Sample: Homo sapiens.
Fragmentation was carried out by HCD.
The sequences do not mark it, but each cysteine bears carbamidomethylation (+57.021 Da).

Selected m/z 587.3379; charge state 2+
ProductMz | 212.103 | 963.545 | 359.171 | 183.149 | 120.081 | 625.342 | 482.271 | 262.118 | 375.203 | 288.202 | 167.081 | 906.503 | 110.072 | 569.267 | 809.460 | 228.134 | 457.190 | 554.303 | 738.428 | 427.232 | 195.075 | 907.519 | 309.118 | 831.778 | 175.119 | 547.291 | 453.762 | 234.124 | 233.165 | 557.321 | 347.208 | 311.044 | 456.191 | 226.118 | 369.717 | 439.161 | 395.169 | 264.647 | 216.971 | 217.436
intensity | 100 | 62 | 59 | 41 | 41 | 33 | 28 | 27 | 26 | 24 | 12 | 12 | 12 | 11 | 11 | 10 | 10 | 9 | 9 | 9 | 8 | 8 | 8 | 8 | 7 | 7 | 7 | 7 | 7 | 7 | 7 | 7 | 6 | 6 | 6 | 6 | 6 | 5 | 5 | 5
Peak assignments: 110.072 [Imm-H]; 175.119 [y1]; 183.149 [a2]; 226.118 [internal GPA]; 288.202 [y2]; 347.208 [b4-H2O]; 369.717 [y6^2]; 453.762 [y8^2]; 482.271 [y9^2]; 554.303 [y4]; 625.342 [y5]; 738.428 [y6]; 809.460 [y7]; 906.503 [y8]; 963.545 [y9]
Proposed peptides:
- PLGPALAHELR (near certain, 99%)
Mods: none; Formula: C53H88N16O14; Bond coverage: 8 of 10; From protein: Methanethiol oxidase (SELENBP1, Q13228); Location: 450-460; Protein's organism: Homo sapiens; Neutral mass: 1172.661 Da; Stretches of unproven order: P1-L2, H8-E9